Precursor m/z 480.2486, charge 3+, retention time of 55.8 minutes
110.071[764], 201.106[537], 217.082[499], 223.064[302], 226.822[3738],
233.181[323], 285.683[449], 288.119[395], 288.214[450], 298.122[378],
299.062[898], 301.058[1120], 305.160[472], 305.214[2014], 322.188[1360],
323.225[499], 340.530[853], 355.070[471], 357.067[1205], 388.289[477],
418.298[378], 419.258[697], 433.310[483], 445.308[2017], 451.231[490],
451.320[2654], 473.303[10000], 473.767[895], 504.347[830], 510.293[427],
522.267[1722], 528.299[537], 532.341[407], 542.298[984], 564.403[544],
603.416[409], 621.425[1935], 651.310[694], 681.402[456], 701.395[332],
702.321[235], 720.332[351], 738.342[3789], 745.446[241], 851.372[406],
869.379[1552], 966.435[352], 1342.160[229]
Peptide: [+304.2071]-PAPMSEAEFR
Match probability: 99%
Other candidates: nothing close
Mods: a TMTpro tag on the N-terminus
Chemical formula: C57[13C]7H100N14[15N]2O19S
Share of listed intensity explained: 52%
Neutral mass: 1437.724 Da
Order taken from the database: P1-A2, F9-R10
Fragment ions: y2 at 322.188, y3 at 451.231, y4 at 522.267, y5 at 651.310, y6 at 738.342, y7 at 869.379, y8 at 966.435, b2 at 473.303, b4 at 701.395, y2-NH3 at 305.160, y6-H2O at 720.332, y7-H2O at 851.372, a2 at 445.308, SE internal at 217.082, SEA internal at 288.119, intact tag at 305.214

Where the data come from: Proteolytic enzyme: trypsin. The peptides were measured on Orbitrap Fusion Lumos.